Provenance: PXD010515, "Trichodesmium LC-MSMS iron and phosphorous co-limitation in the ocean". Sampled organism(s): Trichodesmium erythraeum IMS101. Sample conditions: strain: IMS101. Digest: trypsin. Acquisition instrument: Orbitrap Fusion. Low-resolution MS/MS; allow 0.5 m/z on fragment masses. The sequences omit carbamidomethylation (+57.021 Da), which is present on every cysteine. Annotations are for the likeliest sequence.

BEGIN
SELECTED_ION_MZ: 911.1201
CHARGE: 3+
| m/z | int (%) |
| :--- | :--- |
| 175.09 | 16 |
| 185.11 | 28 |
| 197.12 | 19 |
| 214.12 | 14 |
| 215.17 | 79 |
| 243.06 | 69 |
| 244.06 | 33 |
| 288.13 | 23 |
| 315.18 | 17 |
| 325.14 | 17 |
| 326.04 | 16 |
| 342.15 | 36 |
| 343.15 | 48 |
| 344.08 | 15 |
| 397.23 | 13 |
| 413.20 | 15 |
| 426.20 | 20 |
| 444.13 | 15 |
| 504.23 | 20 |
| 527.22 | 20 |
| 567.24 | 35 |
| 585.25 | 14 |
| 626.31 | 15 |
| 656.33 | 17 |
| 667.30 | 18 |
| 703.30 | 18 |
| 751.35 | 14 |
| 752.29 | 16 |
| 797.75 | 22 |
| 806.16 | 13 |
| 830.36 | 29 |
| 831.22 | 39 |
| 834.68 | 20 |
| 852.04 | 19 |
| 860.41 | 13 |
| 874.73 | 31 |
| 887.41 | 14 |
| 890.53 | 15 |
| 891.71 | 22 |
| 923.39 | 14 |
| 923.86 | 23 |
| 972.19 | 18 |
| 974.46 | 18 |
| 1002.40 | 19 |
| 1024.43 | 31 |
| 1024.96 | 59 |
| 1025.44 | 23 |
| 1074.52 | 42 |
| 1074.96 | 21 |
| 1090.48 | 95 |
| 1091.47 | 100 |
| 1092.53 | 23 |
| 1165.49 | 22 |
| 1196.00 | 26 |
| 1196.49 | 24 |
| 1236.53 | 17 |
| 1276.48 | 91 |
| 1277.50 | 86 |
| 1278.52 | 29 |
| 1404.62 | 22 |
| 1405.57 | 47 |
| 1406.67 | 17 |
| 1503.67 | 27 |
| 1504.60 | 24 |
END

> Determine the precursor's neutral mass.
The expression (m/z − 1.00728) × 3 evaluates to 2730.338 Da.

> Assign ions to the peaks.
y1 175.09, y2 288.13, y4 504.23, y5 667.30, y6 830.36, y8 1090.48, y10 1276.48, y11 1404.62, y12 1503.67, y12^2 752.29, y16^2 923.86, y17^2 974.46, y18^2 1024.96, y19^2 1074.52, y21^2 1196.00, b2 243.06, b3 342.15, b5 585.25, b5-H2O 567.24, a2 215.17, a6 656.33, y10+i 1277.50, y12+i 1504.60

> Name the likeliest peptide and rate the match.
ELVNEVTTGEGVVKGEPYYYSEIR
Certainty: near certain
Competing matches: none

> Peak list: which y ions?
y1, y2, y4, y5, y6, y8, y10, y11, y12, y16, y17, y18, y19 and y21.

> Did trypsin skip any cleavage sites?
1 skipped, after K14.

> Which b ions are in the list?
b2, b3 and b5.